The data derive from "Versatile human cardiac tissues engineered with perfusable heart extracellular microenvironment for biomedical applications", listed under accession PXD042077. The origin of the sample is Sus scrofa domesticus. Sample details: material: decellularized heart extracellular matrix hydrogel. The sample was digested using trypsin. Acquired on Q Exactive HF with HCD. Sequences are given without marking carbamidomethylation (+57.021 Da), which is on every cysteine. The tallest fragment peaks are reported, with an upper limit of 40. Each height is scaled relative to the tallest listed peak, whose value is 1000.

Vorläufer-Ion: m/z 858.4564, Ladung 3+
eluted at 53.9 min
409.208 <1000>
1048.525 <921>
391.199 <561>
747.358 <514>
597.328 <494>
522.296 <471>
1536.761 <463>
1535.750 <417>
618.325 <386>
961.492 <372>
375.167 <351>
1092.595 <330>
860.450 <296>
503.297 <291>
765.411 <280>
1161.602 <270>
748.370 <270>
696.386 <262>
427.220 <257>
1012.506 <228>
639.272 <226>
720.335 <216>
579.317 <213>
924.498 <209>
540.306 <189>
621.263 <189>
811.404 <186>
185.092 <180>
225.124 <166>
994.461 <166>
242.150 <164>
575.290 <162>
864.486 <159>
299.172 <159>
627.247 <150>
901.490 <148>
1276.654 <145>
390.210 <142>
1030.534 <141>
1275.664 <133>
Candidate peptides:
1) [Gln->pyro-Glu]-QLTTLGIQLSPYNLSTLEDLNTR 0.99
PTMs: cyclisation to pyroglutamate on the N-terminus | Monoisotopic mass: 2572.3384 Da | Precursor mass error: +3.5 ppm | Matched intensity: 72% | Bond coverage: 14 of 22 | Precursor neutral mass: 2572.347 Da | Stretches of unproven order: Q1-L2, I7-S10, P11-Y12, N21-R23
Peak assignments: y3 (390.210), y4 (503.297), y5 (618.325), y6 (747.358), y7 (860.450), y8 (961.492), y9 (1048.525), y10 (1161.602), y11 (1275.664), y13 (1535.750), b2 (225.124), b4 (427.220), b5 (540.306), b6 (597.328), y9-H2O (1030.534), b4-H2O (409.208), b5-H2O (522.296), b6-H2O (579.317), int SP (185.092), int IQ (242.150), int GIQ (299.172), int PYN (375.167), int YNL (391.199), y13 isotope (1536.761)